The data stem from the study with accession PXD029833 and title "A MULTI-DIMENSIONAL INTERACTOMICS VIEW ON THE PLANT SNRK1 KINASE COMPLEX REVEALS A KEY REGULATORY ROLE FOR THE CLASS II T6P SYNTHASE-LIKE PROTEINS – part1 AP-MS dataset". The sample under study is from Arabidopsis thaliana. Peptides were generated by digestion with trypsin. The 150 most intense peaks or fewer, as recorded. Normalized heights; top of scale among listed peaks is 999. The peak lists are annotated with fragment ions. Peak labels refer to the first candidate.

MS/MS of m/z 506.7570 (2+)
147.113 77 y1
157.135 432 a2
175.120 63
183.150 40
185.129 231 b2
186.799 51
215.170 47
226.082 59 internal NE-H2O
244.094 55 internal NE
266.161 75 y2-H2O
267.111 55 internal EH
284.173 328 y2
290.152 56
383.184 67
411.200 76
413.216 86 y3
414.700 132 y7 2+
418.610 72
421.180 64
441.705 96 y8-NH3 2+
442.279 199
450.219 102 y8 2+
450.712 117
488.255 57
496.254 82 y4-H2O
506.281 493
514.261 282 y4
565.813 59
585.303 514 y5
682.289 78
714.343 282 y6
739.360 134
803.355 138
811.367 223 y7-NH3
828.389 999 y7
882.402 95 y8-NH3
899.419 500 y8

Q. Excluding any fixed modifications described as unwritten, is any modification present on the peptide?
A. The answer is no.

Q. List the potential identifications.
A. LANEATEHK
Chance of being right: 0.99

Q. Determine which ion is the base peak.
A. m/z 828.389 is due to y7, that is, the last 7 residues (NEATEHK), charge 1+.

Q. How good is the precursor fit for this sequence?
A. Taking 506.7565 as the calculated m/z, the error equals +0.9 ppm.